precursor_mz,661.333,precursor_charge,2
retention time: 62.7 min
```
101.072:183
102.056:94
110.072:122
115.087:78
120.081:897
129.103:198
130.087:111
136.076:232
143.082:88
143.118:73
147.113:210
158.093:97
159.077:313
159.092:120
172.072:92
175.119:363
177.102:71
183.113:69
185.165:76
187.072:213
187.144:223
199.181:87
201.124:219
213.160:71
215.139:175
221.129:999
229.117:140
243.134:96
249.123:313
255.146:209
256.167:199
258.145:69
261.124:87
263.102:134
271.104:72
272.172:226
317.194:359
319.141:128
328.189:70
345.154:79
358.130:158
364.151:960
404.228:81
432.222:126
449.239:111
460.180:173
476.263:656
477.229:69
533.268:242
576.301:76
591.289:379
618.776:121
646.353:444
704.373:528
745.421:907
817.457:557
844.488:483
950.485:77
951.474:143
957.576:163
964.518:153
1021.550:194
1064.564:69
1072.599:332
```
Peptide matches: {"DANGFLIDGFPR": "99%"}
Modified residues: none | Molecular formula: C60H88N16O18 | Bonds covered: 9 of 11 | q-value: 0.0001 | Precursor neutral mass: 1320.651 Da | Order taken from the database: D1-A2, G9-F10
Interpreted peaks:
```
101.072:183 unassigned
102.056:94 unassigned
110.072:122 unassigned
115.087:78 unassigned
120.081:897 imm(F)
129.103:198 unassigned
130.087:111 unassigned
136.076:232 unassigned
143.082:88 unassigned
143.118:73 unassigned
147.113:210 unassigned
158.093:97 y1-17
159.077:313 a2
159.092:120 unassigned
172.072:92 unassigned
175.119:363 y1
177.102:71 unassigned
183.113:69 unassigned
185.165:76 unassigned
187.072:213 b2
187.144:223 unassigned
199.181:87 unassigned
201.124:219 unassigned
213.160:71 unassigned
215.139:175 unassigned
221.129:999 unassigned
229.117:140 unassigned
243.134:96 unassigned
249.123:313 unassigned
255.146:209 y2-17
256.167:199 unassigned
258.145:69 unassigned
261.124:87 unassigned
263.102:134 unassigned
271.104:72 unassigned
272.172:226 y2
317.194:359 unassigned
319.141:128 internal-NGF
328.189:70 unassigned
345.154:79 unassigned
358.130:158 unassigned
364.151:960 unassigned
404.228:81 unassigned
432.222:126 unassigned
449.239:111 unassigned
460.180:173 unassigned
476.263:656 y4
477.229:69 unassigned
533.268:242 unassigned
576.301:76 unassigned
591.289:379 y5
618.776:121 unassigned
646.353:444 unassigned
704.373:528 y6
745.421:907 unassigned
817.457:557 y7
844.488:483 unassigned
950.485:77 unassigned
951.474:143 unassigned
957.576:163 unassigned
964.518:153 y8
1021.550:194 y9
1064.564:69 unassigned
1072.599:332 unassigned
```
Likely interfering peptide: TFDLVVLTDAAR/2 at m/z 660.86, with b2 249.123, y3 317.194, b3 364.151, y4 432.222, y5 533.268, b5 576.301, y6 646.353, y7 745.421, y8 844.488, y9 957.576, y10 1072.599

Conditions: The enzyme used for digestion was trypsin. Frag. method: HCD.